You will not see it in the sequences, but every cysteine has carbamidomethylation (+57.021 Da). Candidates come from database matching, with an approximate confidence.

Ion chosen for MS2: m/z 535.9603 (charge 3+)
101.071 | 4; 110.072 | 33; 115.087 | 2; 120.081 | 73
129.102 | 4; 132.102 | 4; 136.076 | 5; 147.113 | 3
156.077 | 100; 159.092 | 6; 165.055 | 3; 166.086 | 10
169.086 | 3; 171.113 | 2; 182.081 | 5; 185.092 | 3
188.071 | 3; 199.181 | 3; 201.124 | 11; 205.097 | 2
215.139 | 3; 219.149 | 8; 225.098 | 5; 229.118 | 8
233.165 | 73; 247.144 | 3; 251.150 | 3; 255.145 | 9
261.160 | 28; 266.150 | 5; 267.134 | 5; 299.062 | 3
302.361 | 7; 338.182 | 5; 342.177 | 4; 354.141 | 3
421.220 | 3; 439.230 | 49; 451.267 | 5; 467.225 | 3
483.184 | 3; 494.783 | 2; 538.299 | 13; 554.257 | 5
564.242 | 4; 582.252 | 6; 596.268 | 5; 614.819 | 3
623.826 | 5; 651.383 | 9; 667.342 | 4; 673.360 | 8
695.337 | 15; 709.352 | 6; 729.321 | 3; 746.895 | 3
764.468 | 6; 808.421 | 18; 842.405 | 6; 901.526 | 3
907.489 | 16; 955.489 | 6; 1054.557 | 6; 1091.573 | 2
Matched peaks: y1 = 156.077 | a2 = 233.165 | imm F = 120.081 | y4 = 439.230 | imm H = 110.072 | b2 = 261.160 | y5 = 538.299 | int VE-CO = 201.124 | y2 = 255.145 | y6 = 651.383 | int FV-CO = 219.149 | int VE = 229.118 | y12²⁺ = 673.360 | y7 = 764.468 | b7 = 842.405 | b8 = 955.489 | y8²⁺ = 451.267 | int SH = 225.098 | y11²⁺ = 623.826 | int SHL = 338.182 | y3 = 342.177 | y4-H2O = 421.220 | int ESHL = 467.225 | int EESH = 483.184 | int FV = 247.144 | int HL = 251.150 | y13²⁺ = 746.895 | int PS = 185.092 | y8 = 901.526 | int ESH = 354.141 | y11-H2O²⁺ = 614.819 | y9²⁺ = 494.783
Suggested sequence: LFVEESHLIVPSVH
ID confidence: 99%
Other contenders: -
Modified residues: none
Molecular formula: C75H116N18O21
Error: +1.8 ppm
Bond coverage: 12 of 13
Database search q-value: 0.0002
Measured neutral mass: 1604.859 Da
Termini: one end was not made by the enzyme

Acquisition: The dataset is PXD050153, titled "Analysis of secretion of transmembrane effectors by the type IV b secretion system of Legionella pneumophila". The origin of the sample is Legionella pneumophila. Digested with trypsin. How were the spectra acquired? On Q Exactive, using HCD.